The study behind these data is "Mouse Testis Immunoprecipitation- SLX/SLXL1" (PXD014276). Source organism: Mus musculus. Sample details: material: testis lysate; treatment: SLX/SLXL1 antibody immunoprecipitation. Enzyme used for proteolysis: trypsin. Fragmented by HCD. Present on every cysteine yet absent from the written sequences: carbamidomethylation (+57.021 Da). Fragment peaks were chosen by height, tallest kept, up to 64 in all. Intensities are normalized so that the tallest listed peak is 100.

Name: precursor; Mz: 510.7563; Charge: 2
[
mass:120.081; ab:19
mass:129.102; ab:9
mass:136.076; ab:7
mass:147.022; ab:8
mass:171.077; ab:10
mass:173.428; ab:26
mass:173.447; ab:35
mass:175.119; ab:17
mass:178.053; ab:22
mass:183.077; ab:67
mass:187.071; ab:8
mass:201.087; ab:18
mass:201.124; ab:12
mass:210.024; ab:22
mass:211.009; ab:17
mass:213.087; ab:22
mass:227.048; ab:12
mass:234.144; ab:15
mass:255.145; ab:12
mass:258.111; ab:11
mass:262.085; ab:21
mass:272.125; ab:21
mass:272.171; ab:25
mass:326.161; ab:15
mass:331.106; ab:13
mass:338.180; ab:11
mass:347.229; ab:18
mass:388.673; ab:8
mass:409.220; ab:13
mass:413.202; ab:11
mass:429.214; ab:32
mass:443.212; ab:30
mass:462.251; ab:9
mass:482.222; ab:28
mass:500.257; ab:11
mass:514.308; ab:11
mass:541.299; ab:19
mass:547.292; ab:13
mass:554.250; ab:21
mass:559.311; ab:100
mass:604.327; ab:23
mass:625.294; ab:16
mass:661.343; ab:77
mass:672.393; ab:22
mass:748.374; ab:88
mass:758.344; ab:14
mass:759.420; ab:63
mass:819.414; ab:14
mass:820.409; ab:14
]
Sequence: TCSLPDLSK, 99%
Molecular formula: C42H73N11O16S
Error: +2.3 ppm
Matched intensity: 27%
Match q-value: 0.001
Protein: Serine/threonine-protein kinase Nek1 (Nek1, P51954)
Taxon: Mus musculus
Order not shown by the fragments: T1-C2, S8-K9
Peak annotations: y_2 at 234.144, y_3 at 347.229, y_4 at 462.251, y_5 at 559.311, y_6 at 672.393, y_7 at 759.420, b_2 at 262.085, y_1-H2O at 129.102, y_5-H2O at 541.299, b_3-H2O at 331.106, internal-SLPD at 413.202